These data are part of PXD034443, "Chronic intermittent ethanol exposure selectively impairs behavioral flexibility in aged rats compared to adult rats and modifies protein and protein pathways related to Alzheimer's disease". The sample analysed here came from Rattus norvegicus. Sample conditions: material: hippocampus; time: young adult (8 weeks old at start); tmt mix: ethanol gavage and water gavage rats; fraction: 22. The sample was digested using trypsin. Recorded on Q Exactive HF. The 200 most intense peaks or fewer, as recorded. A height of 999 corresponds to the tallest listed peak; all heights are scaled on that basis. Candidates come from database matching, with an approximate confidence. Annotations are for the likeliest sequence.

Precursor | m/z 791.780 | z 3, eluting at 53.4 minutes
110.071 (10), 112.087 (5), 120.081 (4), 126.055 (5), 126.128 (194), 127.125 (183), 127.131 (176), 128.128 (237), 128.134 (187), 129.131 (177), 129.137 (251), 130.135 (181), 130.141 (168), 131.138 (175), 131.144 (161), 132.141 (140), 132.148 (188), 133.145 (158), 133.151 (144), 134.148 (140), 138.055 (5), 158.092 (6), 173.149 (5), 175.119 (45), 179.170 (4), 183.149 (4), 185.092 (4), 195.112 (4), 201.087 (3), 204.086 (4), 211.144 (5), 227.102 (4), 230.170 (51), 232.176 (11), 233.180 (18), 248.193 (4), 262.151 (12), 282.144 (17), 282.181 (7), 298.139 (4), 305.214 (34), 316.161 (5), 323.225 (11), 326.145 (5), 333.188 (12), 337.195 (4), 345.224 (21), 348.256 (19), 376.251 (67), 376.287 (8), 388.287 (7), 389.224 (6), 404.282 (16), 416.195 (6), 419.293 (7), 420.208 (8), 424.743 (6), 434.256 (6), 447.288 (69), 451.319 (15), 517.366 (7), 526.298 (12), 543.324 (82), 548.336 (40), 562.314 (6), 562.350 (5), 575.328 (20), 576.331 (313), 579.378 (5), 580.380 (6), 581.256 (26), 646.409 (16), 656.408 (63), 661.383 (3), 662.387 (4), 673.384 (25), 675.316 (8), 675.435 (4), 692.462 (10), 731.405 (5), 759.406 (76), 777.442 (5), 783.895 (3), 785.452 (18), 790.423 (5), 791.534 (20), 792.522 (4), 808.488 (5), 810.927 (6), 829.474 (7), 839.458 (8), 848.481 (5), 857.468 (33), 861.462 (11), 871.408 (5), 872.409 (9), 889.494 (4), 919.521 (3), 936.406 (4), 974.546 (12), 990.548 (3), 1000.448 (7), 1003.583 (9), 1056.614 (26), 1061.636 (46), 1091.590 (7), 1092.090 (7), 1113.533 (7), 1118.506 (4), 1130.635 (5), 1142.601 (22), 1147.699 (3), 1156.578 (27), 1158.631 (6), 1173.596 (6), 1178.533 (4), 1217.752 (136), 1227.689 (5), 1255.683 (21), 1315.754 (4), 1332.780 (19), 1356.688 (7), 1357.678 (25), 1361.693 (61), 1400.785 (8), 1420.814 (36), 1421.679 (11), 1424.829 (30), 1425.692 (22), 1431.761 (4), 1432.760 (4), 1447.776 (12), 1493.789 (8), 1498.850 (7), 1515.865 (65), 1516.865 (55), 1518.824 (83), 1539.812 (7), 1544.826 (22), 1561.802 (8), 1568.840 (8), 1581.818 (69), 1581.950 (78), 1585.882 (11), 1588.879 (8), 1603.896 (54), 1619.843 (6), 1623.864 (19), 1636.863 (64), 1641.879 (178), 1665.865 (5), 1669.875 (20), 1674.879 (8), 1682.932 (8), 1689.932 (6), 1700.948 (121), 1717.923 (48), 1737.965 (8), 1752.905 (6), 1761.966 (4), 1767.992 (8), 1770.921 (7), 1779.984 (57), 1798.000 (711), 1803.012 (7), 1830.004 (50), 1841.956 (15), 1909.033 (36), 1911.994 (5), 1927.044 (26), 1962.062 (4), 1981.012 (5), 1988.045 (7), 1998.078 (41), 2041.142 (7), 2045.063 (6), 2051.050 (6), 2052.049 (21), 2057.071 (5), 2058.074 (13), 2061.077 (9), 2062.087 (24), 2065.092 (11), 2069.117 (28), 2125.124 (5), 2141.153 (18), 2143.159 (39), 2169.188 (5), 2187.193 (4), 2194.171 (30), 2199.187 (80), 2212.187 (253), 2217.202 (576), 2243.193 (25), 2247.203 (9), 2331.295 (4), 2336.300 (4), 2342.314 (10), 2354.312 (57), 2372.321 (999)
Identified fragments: y1 175.119, y2 262.151, y3 333.188, y5 543.324, y6 656.408, y7 785.452, y8 1217.752, y9 1332.780, y12 1603.896, y13 1700.948, y14 1798.000, y15 1927.044, y16 1998.078, b1 376.251, b2 447.288, b3 576.331, b4 673.384, b6 857.468, b9 1156.578, b10 1588.879, b11 1717.923, b14 2041.142, y1-NH3 158.092, y3-NH3 316.161, y5-NH3 526.298, y9-NH3 1315.754, y11-H2O 1498.850, y12-H2O 1585.882, y13-H2O 1682.932, y14-H2O 1779.984, y15-H2O 1909.033, y16-H2O²⁺ 990.548, b6-H2O 839.458, b16-NH3²⁺ 1091.590, a1 348.256, a2 419.293, a3 548.336, a6 829.474, a11 1689.932, internal PPS 282.144, internal PLA 282.181, internal AEP 298.139, internal PPSPSD 581.256, internal K[TMTpro]EL 675.435, internal PSDK[TMTpro]E 861.462, internal PSDK[TMTpro]EL 974.546, Imm-R-NH3 112.087, tag ion 305.214, tag reporter 126.128, tag reporter 127.125, tag reporter 127.131, tag reporter 128.128, tag reporter 128.134, tag reporter 129.131, tag reporter 129.137, tag reporter 130.135, tag reporter 130.141, tag reporter 131.138, tag reporter 131.144, tag reporter 132.141, tag reporter 132.148, tag reporter 133.145, tag reporter 133.151, tag reporter 134.148, b16-NH3²⁺ M+1 1092.090
Best candidate: [TMTpro]-AAEPPSPSDK[TMTpro]ELPLASR
Certainty: firm
Calculated monoisotopic mass: 2372.3197 Da
Share of listed intensity explained: 57%
Bond coverage: 14 of 16
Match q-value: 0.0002
Source protein: ATP-dependent RNA helicase SUPV3L1, mitochondrial (Supv3l1, Q5EBA1)
Protein positions: 717-733